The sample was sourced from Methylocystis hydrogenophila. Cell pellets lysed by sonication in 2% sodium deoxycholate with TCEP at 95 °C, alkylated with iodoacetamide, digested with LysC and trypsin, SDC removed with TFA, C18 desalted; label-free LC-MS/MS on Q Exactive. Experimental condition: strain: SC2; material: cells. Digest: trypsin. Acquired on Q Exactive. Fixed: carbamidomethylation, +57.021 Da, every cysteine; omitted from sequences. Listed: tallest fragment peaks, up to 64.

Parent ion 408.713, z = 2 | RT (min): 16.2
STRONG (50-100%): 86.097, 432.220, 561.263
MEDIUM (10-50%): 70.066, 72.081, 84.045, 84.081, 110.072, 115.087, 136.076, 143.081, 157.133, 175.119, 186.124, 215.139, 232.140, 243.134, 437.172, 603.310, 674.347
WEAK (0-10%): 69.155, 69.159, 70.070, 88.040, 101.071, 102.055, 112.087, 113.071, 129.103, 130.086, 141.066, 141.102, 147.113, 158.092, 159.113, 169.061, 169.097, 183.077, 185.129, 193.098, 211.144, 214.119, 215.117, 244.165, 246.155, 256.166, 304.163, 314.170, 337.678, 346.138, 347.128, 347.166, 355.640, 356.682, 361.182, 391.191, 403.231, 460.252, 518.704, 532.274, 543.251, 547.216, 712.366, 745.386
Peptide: AALEAEGR - very high, 99%
Modifications: none | Chemical formula: C33H57N11O13 | Matched intensity: 64% | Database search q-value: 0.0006 | Observed mass: 815.411 Da
Ions assigned: immonium E-H2O = 84.045 | immonium L/I = 86.097 | immonium E = 102.055 | immonium R-NH3 = 112.087 | a2 = 115.087 | b2 = 143.081 | internal AL-CO = 157.133 | y1-NH3 = 158.092 | y1 = 175.119 | internal AL = 185.129 | internal LE-CO = 215.139 | y2 = 232.140 | internal LE = 243.134 | b3 = 256.166 | internal ALE = 314.170 | y6++ = 337.678 | y3 = 361.182 | y4 = 432.220 | y5-H2O = 543.251 | y5 = 561.263 | y6 = 674.347 | y7 = 745.386